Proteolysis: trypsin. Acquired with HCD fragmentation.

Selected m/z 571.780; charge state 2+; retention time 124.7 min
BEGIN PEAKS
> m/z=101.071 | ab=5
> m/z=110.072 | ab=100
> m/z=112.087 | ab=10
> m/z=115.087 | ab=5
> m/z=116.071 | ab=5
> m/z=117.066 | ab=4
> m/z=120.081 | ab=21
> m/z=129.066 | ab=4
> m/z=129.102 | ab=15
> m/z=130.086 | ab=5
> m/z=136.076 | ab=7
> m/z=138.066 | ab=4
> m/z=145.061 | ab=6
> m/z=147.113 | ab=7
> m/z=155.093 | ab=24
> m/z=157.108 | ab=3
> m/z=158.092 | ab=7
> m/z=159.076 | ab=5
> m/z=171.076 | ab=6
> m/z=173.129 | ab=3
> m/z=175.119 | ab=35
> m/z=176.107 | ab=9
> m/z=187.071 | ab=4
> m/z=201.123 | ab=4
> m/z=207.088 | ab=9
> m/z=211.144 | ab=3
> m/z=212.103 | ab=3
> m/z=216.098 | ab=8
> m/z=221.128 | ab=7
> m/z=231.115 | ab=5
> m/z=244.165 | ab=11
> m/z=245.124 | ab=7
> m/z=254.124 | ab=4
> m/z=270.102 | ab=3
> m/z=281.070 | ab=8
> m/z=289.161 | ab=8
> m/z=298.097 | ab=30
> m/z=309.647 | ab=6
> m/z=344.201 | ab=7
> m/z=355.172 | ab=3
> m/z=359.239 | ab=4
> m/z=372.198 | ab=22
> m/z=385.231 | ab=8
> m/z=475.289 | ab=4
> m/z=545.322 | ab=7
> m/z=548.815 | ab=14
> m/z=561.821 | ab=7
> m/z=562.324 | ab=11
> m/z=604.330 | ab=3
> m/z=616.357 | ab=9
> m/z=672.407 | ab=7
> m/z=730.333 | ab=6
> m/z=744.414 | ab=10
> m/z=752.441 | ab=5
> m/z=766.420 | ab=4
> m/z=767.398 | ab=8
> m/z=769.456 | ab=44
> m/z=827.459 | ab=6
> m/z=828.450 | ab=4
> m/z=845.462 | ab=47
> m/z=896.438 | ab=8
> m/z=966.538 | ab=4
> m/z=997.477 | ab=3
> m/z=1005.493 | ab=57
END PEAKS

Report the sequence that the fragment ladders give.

Precursor (2+) at m/z 571.780: neutral mass 1141.545 Da.

y ladder, read from the C-terminal end, beginning with water plus a proton (19.018):
y1 175.119: +156.101 = R
y3 359.239: +184.120 = a mass that would fit A + L/I
y4 545.322: +186.083 = W
y5 616.357: +71.035 = A
y6 744.414: +128.057 = Q
y7 845.462: +101.048 = T
y8 1005.493: +160.031 = C(+57.02)
From the last y ion to the whole peptide (MH+): 137.06 = H

Putting the steps together: HC(cam)TQAW[184.120 Da]R. This is not a full sequence.

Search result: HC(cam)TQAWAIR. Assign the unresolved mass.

184.120 = AI (calculated 184.121)
The peptide's calculated mass is 1141.545 Da.

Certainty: 99%
Explained peaks:
| m/z | ion |
|---|---|
| 175.12 | y1 |
| 359.24 | y3 |
| 545.32 | y4 |
| 616.36 | y5 |
| 744.41 | y6 |
| 845.46 | y7 |
| 1005.49 | y8 |
| 298.10 | b2 |
| 157.11 | y1-H2O |
| 158.09 | y1-NH3 |
| 827.46 | y7-H2O |
| 270.10 | a2 |
| 101.07 | Imm-Q |
| 110.07 | Imm-H |
| 112.09 | Imm-R-NH3 |